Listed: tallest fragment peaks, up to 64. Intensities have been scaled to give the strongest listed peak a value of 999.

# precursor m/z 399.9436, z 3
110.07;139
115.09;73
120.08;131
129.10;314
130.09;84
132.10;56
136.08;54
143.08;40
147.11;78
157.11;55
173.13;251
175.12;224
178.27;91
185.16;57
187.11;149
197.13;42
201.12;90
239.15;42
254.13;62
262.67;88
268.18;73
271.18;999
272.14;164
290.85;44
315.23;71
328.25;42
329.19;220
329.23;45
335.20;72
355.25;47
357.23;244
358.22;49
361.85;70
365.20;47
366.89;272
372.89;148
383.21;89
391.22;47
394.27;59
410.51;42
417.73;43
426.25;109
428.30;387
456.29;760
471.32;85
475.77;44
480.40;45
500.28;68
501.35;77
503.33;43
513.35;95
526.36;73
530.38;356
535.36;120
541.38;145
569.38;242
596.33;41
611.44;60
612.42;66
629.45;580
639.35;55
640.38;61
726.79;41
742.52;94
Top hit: RLSVIVVRKK
Estimated confidence: near certain, 99%
Could also be: -
Elemental formula: C54H104N18O12; Mass error: +0.7 ppm; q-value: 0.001; Source protein: Piwi-like protein 4 (PIWIL4, Q7Z3Z4); Species: Homo sapiens; Neutral mass: 1196.809 Da; Stretches of unproven order: R1-S3, V7-K9
Peak assignments: 129.10 = y1-H2O; 130.09 = y1-NH3; 147.11 = y1; 315.23 = y5^2+; 329.23 = a3; 355.25 = internal VVR; 357.23 = b3; 394.27 = precursor-NH3^3+; 428.30 = a4; 456.29 = b4; 513.35 = y4-NH3; 526.36 = b9^2+; 530.38 = y4; 541.38 = a5; 569.38 = b5; 612.42 = y5-NH3; 629.45 = y5; 742.52 = y6

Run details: Derived from Homo sapiens. Sample conditions: clinical group: acute myeloid leukemia; extract: HLA-bound peptides (immunoprecipitation). The analysis was done without digesting the sample with a protease. Precursor fragmentation: HCD.